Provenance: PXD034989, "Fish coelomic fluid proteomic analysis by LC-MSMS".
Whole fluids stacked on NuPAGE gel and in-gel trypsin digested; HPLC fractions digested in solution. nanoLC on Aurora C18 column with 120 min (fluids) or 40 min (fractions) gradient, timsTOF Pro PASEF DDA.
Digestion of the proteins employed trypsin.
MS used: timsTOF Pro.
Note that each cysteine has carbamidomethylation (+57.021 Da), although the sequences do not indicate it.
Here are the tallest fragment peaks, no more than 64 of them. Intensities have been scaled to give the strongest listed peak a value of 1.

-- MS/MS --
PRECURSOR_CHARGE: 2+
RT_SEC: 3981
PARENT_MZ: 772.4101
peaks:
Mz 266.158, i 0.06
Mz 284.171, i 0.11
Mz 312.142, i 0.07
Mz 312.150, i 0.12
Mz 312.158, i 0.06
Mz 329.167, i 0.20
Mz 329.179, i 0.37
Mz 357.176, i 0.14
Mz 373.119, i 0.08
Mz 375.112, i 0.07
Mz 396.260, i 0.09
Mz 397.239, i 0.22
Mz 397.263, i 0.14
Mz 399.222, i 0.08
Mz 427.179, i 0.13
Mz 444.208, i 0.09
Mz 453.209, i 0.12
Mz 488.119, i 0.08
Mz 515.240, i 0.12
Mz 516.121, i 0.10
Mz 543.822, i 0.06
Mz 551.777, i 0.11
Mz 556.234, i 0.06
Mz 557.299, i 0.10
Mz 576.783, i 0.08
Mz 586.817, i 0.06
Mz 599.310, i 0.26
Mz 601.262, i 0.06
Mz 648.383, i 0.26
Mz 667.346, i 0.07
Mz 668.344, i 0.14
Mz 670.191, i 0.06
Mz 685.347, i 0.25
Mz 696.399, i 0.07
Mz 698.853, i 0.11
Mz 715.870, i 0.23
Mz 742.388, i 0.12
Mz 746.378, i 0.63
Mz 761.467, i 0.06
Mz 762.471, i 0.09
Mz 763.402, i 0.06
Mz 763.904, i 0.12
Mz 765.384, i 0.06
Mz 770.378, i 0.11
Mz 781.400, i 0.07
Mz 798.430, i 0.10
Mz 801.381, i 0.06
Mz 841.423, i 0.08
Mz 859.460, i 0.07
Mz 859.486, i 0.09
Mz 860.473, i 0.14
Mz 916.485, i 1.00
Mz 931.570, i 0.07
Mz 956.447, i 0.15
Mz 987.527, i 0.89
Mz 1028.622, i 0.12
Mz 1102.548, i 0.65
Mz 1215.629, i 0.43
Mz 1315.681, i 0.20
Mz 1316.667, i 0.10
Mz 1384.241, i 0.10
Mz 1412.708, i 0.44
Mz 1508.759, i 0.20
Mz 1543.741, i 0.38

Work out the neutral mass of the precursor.
1542.806 Da. Working: subtract the proton mass 1.00728 from the m/z, then multiply by 2.

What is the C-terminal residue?
The residue is lysine (K).

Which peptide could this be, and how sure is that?
1. INTLDAGIFDSLHK, very high, 99%

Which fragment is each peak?
| m/z | ion |
|---|---|
| 266.16 | y2-H2O |
| 284.17 | y2 |
| 312.16 | b3-NH3 |
| 329.18 | b3 |
| 357.18 | LDAG internal |
| 444.21 | NTLD internal |
| 453.21 | DSLH internal |
| 551.78 | y10++ |
| 599.31 | y5 |
| 667.35 | b7-H2O |
| 685.35 | b7 |
| 715.87 | y13++ |
| 746.38 | y6 |
| 763.40 | precursor-H2O++ |
| 763.90 | precursor-H2O++ iso1 |
| 781.40 | b8-NH3 |
| 798.43 | b8 |
| 859.46 | y7 |
| 916.49 | y8 |
| 987.53 | y9 |
| 1102.55 | y10 |
| 1215.63 | y11 |
| 1316.67 | y12 |
| 1412.71 | y13-H2O |

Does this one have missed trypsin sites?
Zero missed sites.